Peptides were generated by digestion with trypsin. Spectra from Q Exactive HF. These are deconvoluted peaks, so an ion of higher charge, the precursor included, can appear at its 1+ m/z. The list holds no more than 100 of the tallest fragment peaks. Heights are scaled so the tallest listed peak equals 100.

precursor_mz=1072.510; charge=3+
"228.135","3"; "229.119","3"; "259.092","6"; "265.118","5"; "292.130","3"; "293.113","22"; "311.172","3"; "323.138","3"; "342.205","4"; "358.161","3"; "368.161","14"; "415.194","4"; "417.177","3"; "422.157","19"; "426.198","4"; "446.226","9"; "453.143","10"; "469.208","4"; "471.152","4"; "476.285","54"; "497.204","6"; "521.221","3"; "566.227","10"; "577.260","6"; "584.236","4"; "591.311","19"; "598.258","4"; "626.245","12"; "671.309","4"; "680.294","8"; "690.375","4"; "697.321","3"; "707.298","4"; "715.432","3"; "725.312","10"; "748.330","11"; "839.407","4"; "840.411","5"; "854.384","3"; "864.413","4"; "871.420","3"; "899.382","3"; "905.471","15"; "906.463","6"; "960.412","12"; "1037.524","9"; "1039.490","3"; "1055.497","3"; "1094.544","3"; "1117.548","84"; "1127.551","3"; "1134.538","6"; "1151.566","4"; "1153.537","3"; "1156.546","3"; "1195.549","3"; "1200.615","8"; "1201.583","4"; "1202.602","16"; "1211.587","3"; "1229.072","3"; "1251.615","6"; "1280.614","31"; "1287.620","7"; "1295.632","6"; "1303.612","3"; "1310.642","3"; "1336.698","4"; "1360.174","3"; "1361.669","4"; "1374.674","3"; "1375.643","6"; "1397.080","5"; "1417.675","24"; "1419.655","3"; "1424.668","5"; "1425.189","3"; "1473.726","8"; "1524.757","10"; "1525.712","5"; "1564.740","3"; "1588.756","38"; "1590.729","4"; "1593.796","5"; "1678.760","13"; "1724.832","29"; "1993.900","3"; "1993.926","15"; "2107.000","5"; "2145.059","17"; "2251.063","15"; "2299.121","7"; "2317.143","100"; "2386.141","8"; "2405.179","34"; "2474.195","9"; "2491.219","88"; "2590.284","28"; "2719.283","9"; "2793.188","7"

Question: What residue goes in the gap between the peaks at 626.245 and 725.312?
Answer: A difference of 99.067 is observed; it matches valine (V), residue mass 99.068.

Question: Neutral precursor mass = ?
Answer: Evaluating 3 × (m/z − 1.00728) gives 3214.508 Da.

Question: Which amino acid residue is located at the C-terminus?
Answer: Arginine [R].

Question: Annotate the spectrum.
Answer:
internal EV: 229.119
internal EE: 259.092
internal YE-CO: 265.118
internal YE: 293.113
internal EEV: 358.161
b3: 368.161
internal YEE: 422.157
a4: 469.208
y4: 476.285
b4: 497.204
internal YEEV: 521.221
y5: 591.311
b5: 626.245
y6: 690.375
a6: 697.321
b6-H2O: 707.298
b6: 725.312
b8: 899.382
y8: 905.471
y10: 1117.548
y21 2+: 1202.602
y11: 1280.614
y23 2+: 1295.632
y24 2+: 1360.174
y12: 1417.675
y25 2+: 1424.668
y13: 1564.740
y14: 1678.760
y17: 1993.926
y18: 2107.000
y20-H2O: 2299.121
y20: 2317.143
y21-H2O: 2386.141
y22-NH3: 2474.195
y22: 2491.219
y23: 2590.284
y24: 2719.283

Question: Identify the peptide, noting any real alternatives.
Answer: GFYEEVSSPLLSEVNFHYPDNTVN[Deamidated]SLTR (confidence 99%)

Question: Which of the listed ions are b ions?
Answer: b3, b4, b5, b6 and b8.

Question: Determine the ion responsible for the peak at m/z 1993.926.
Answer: The peak at m/z 1993.926 is the ion y17, which here means the last 17 residues (SEVNFHYPDNTVNSLTR), charge 1+.

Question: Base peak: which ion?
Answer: The identity of the m/z 2317.143 peak is y20: the last 20 residues (PLLSEVNFHYPDNTVNSLTR), charge 1+.